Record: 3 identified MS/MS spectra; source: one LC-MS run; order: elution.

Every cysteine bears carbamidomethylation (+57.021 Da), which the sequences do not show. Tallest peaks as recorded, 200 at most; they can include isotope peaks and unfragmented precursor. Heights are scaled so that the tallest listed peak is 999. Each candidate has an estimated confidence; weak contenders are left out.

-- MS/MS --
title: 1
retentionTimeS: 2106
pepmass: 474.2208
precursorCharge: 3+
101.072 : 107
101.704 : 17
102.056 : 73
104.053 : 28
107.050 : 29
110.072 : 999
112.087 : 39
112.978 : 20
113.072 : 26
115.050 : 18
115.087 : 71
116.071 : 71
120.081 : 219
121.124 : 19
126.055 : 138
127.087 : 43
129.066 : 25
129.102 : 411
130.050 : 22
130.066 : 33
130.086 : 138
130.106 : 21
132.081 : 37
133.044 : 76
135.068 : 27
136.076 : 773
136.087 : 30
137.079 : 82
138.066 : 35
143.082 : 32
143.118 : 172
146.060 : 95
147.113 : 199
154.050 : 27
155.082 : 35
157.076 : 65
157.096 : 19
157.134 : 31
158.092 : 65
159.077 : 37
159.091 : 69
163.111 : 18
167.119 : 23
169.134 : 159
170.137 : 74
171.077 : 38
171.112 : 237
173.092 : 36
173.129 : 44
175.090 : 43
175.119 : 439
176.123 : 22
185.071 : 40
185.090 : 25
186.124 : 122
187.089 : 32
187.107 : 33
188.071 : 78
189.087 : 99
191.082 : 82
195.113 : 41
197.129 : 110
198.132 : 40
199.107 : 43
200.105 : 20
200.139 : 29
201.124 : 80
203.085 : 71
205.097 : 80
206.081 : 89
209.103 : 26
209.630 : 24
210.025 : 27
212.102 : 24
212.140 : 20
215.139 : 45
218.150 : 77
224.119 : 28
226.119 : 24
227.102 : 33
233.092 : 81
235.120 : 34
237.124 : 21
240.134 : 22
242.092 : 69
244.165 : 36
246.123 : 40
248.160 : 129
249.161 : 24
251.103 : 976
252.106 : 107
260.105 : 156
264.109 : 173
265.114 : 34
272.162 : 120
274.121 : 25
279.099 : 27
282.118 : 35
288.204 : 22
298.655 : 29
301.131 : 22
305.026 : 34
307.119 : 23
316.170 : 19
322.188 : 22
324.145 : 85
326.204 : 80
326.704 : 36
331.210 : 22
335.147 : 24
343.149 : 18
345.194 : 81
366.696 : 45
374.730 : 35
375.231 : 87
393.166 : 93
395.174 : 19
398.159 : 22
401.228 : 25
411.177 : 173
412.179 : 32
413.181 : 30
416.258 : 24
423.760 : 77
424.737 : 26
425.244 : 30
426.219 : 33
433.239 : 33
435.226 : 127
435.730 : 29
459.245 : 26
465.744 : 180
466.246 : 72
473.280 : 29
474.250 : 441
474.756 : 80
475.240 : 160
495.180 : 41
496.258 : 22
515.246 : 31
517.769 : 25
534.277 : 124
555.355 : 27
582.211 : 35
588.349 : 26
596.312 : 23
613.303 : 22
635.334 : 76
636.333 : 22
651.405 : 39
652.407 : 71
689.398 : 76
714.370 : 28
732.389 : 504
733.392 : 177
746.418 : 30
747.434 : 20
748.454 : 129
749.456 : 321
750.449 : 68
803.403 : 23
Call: DYSWHPTTSQAK
Probability: 99%
Other contenders: none found
PTMs: none | Protein: N-glycosylase/DNA lyase (OGG1, O15527)
Peak assignments: y1 = 147.113, y2 = 218.150, y4 = 433.239, y6 = 635.334, y7 = 732.389, y7^2 = 366.696, y8^2 = 435.226, b2 = 279.099, y1-H2O = 129.102, y1-NH3 = 130.086, y2-H2O = 200.139, y2-NH3 = 201.124, y7-H2O = 714.370, y8-H2O^2 = 426.219, a2 = 251.103, SWH-H2O internal = 393.166, SWH internal = 411.177, PTTSQ internal = 515.246, imm. Q = 101.072, imm. H = 110.072, imm. Y = 136.076, imm. W = 159.091, imm. Y iso1 = 137.079, a2 iso1 = 252.106, SWH internal iso1 = 412.179, y8^2 iso1 = 435.730, y6 iso1 = 636.333, y7 iso1 = 733.392

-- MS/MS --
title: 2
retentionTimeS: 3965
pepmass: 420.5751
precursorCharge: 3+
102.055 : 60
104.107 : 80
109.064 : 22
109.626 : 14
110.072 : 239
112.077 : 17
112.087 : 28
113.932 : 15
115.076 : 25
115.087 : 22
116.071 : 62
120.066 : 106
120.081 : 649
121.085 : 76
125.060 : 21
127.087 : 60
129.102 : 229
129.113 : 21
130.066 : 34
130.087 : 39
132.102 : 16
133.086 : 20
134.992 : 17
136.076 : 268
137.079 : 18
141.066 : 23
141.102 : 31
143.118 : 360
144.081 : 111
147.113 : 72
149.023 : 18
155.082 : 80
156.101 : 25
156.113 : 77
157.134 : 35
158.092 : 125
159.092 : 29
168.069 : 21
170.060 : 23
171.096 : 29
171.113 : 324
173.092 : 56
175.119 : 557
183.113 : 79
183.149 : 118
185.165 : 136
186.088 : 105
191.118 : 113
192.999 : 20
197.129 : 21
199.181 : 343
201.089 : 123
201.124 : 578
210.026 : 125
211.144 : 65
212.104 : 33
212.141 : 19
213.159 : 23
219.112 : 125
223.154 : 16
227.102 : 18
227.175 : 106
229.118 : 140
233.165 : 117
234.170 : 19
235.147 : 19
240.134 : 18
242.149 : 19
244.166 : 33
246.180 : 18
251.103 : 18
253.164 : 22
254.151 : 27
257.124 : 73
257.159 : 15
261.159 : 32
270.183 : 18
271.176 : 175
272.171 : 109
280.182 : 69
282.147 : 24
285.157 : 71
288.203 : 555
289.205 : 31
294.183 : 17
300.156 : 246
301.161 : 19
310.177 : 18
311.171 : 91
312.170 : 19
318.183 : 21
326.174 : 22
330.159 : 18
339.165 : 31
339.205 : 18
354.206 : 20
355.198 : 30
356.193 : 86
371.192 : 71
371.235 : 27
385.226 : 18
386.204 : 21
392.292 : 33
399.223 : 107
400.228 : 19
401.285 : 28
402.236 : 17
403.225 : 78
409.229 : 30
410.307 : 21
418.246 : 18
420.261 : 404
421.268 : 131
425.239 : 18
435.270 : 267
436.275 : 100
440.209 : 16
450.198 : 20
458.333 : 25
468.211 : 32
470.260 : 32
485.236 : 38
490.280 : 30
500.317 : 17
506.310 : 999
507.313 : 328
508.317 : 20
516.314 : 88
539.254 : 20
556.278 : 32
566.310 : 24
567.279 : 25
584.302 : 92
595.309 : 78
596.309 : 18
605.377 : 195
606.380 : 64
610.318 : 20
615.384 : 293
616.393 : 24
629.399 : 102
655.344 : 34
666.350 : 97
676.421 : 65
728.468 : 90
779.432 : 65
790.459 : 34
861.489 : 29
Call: VAEVANAVAFIR
Probability: 99%
Other contenders: none found
PTMs: none | Protein: ATP-binding cassette sub-family B member 10, mitochondrial (ABCB10, Q9NRK6)
Peak assignments: y1 = 175.119, y2 = 288.203, y3 = 435.270, y4 = 506.310, y5 = 605.377, y6 = 676.421, y7 = 790.459, y8 = 861.489, b2 = 171.113, b3 = 300.156, b4 = 399.223, b5 = 470.260, b6 = 584.302, b7 = 655.344, y1-NH3 = 158.092, y2-NH3 = 271.176, y3-NH3 = 418.246, b3-H2O = 282.147, b6-NH3 = 567.279, a2 = 143.118, AE-CO internal = 173.092, AN internal = 186.088, AF-CO internal = 191.118, AE internal = 201.089, EV-CO internal = 201.124, AF internal = 219.112, EV internal = 229.118, FI-CO internal = 233.165, AVA internal = 242.149, ANA internal = 257.124, FI internal = 261.159, VAN internal = 285.157, VAF internal = 318.183, VANA internal = 356.193, AEVA internal = 371.192, imm. E = 102.055, imm. R-NH3 = 112.087, imm. F = 120.081, imm. R = 129.113, imm. F iso1 = 121.085, FI-CO internal iso1 = 234.170, y2 iso1 = 289.205, b3 iso1 = 301.161, b4 iso1 = 400.228, y3 iso1 = 436.275, y4 iso1 = 507.313, y4 iso2 = 508.317, y5 iso1 = 606.380

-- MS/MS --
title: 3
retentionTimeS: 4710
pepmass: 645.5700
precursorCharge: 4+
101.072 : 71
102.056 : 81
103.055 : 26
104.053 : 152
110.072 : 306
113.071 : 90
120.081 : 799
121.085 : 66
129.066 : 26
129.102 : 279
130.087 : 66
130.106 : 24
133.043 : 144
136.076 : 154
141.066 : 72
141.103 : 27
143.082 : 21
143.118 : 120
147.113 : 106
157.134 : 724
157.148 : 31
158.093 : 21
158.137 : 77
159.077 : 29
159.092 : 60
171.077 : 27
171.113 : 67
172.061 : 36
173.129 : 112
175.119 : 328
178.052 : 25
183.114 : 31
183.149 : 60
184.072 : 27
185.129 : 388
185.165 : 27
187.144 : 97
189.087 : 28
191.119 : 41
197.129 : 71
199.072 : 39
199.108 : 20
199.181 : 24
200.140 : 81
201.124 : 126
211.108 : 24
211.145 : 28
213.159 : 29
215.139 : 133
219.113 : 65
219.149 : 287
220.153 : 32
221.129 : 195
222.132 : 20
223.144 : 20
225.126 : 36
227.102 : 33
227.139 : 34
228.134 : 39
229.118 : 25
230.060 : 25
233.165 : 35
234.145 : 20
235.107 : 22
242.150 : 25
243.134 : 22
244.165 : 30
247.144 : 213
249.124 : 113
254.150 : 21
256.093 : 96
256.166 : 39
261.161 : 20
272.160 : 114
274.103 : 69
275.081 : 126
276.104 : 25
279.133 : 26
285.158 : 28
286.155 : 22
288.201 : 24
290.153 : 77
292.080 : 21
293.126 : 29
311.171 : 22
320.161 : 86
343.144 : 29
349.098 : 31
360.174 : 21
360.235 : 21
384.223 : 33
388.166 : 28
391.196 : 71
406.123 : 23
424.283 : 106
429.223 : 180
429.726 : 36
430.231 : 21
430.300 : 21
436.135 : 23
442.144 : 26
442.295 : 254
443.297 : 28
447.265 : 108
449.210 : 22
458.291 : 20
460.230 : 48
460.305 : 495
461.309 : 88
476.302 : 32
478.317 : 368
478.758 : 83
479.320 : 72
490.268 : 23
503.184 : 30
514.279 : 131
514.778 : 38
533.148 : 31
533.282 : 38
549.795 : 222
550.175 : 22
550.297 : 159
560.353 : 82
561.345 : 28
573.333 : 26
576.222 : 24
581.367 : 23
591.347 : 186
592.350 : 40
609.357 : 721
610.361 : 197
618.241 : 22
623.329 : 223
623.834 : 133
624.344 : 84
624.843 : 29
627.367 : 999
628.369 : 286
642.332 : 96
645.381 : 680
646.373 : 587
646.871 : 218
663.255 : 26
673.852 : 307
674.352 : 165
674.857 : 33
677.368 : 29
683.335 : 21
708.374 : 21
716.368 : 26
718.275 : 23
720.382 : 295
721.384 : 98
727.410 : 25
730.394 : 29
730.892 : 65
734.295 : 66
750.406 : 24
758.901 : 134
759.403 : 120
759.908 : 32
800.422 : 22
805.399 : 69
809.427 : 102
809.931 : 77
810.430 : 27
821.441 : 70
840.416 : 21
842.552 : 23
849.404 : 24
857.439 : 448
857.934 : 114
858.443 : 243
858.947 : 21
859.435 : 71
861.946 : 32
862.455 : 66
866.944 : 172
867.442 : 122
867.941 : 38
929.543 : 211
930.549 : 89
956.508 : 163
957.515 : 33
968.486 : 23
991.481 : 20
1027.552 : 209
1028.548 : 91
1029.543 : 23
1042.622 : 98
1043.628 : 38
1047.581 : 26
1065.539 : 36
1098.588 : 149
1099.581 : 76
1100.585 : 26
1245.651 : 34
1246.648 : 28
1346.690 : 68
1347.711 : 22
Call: ALSGMCNIDTGLTFAAVHCLSGKR
Probability: 99%
Other contenders: none found
PTMs: only the fixed ones | Protein: Ribonucleases P/MRP protein subunit POP1 (POP1, Q99575)
Peak assignments: y1 = 175.119, y3 = 360.235, y4 = 447.265, y5 = 560.353, y6 = 720.382, y7 = 857.439, y7^2 = 429.223, y8 = 956.508, y8^2 = 478.758, y9 = 1027.552, y9^2 = 514.279, y10 = 1098.588, y10^2 = 549.795, y11 = 1245.651, y11^2 = 623.329, y12 = 1346.690, y12^2 = 673.852, y13^2 = 730.394, y14^2 = 758.901, y15^2 = 809.427, y16^2 = 866.944, b2 = 185.129, b3 = 272.160, b7 = 734.295, y1-NH3 = 158.093, y7-NH3 = 840.416, y15-H2O^2 = 800.422, b3-H2O = 254.150, b4-H2O = 311.171, a2 = 157.134, a3 = 244.165, TG-H2O internal = 141.066, AA internal = 143.082, GL-CO internal = 143.118, TG internal = 159.077, GL internal = 171.113, LS-CO internal = 173.129, LS-H2O internal = 183.114, LT-CO internal = 187.144, FA-CO internal = 191.119, LT-H2O internal = 197.129, NI-CO internal = 200.140, LS internal = 201.124, LT internal = 215.139, FA internal = 219.113, TF-CO internal = 221.129, NI internal = 228.134, ID internal = 229.118, AAV internal = 242.150, TF internal = 249.124, DTG-H2O internal = 256.093, DTG internal = 274.103, CN internal = 275.081, MC internal = 292.080, TFA internal = 320.161, GMC internal = 349.098, CNI internal = 388.166, TFAA internal = 391.196, MCN internal = 406.123, SGMC internal = 436.135, imm. M = 104.053, imm. H = 110.072, imm. F = 120.081, imm. C(cam) = 133.043, imm. F iso1 = 121.085, a2 iso1 = 158.137, TF-CO internal iso1 = 222.132, y7^2 iso1 = 429.726, y7^2 iso2 = 430.231, y9^2 iso1 = 514.778, y10^2 iso1 = 550.297, y11^2 iso1 = 623.834, y12^2 iso1 = 674.352, y12^2 iso2 = 674.857, y6 iso1 = 721.384, y14^2 iso1 = 759.403, y14^2 iso2 = 759.908, y15^2 iso1 = 809.931, y15^2 iso2 = 810.430, y7 iso1 = 858.443, y16^2 iso1 = 867.442, y16^2 iso2 = 867.941, y8 iso1 = 957.515, y9 iso1 = 1028.548, y9 iso2 = 1029.543, y11 iso1 = 1246.648

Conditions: Organism of origin: Homo sapiens. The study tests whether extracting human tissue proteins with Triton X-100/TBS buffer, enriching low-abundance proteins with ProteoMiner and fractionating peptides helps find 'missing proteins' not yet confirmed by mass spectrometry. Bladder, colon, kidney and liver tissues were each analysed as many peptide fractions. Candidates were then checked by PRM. Sample details: material: colon tissue; method: LC-MS/MS, Q Exactive HF. The enzyme used for digestion was trypsin. The peptide ions were fragmented by HCD.